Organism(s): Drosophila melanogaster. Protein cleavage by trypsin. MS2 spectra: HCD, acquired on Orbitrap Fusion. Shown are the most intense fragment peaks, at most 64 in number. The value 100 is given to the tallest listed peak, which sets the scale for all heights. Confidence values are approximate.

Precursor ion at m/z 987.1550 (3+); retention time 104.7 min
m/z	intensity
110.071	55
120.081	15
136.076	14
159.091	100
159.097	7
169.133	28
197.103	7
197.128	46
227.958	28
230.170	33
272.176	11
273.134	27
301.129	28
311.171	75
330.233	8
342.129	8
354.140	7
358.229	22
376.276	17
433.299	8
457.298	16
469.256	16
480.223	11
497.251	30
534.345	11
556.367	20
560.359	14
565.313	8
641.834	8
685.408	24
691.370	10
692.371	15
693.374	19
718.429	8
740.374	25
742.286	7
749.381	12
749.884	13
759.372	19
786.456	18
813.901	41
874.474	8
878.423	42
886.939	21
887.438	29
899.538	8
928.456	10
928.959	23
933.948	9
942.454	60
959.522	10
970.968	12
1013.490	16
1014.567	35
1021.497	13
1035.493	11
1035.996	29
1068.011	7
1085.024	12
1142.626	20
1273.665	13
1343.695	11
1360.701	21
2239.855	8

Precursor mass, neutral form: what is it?
(m/z − 1.00728) × 3 = 2958.443 Da.

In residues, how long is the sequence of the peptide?
22 residues long.

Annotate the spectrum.
* 358.229 = b1
* 457.298 = b2
* 556.367 = b3
* 685.408 = b4
* 786.456 = b5
* 899.538 = b6
* 1014.567 = b7
* 1142.626 = b8
* 1273.665 = b9
* 1360.701 = b10
* 749.381 = b11^2
* 813.901 = b12^2
* 878.423 = b13^2
* 942.454 = b14^2
* 1035.493 = b15^2
* 1085.024 = b16^2
* 740.374 = b11-18^2
* 933.948 = b14-17^2
* 330.233 = a1
* 169.133 = internal-VP-28
* 197.128 = internal-VP
* 273.134 = internal-NW-28
* 301.129 = internal-NW
* 311.171 = internal-PVN
* 354.140 = internal-SHE
* 497.251 = internal-PVNW
* 110.071 = imm. H
* 136.076 = imm. Y
* 159.091 = imm. W
* 230.170 = intact tag
* 749.884 = b11^2+i

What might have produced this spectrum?
(tmt)-QVVETLDQMSHEEQWVPVNWIY, almost certain

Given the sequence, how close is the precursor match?
+0.2 ppm, based on a calculated m/z of 987.1548.

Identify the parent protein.
RE31492p (vari, Q8SXI6), residues 615 to 636.

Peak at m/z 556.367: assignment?
The m/z 556.367 peak is b3, meaning the first 3 residues (QVV), charge 1+.